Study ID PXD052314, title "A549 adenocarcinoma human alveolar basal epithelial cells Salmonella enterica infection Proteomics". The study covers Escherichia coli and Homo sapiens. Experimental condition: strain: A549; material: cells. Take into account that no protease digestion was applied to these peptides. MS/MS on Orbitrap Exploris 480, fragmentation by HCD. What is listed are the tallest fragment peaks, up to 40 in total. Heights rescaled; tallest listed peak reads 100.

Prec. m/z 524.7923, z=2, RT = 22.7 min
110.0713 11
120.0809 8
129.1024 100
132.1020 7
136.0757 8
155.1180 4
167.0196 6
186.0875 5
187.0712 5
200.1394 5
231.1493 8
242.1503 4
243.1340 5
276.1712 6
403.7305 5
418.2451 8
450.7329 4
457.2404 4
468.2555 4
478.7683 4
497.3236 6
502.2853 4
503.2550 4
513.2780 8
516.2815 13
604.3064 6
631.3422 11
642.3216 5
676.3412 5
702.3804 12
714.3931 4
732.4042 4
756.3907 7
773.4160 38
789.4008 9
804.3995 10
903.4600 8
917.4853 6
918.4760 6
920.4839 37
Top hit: KFAAKGEGQL 99%
Mods: none
Mass error: -1.2 ppm
Share of listed intensity explained: 48%
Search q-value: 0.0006
Protein: Elongation factor 2 (EEF2, P13639)
Position in protein: 235-244
Residues the ladder does not order: K5-E7, G8-Q9
Marked peaks:
ion	m/z
imm(F)	120.0809
y1	132.1020
GQ internal	186.0875
GE internal	187.0712
AK internal	200.1394
y2-H2O	242.1503
y2-NH3	243.1340
b2	276.1712
b4	418.2451
b9-NH3 2+	450.7329
p-NH3 2+	516.2815
y6	631.3422
y7	702.3804
b7-H2O	714.3931
b7	732.4042
y8-NH3	756.3907
y8	773.4160
y9-NH3	903.4600
b9	917.4853
y9	920.4839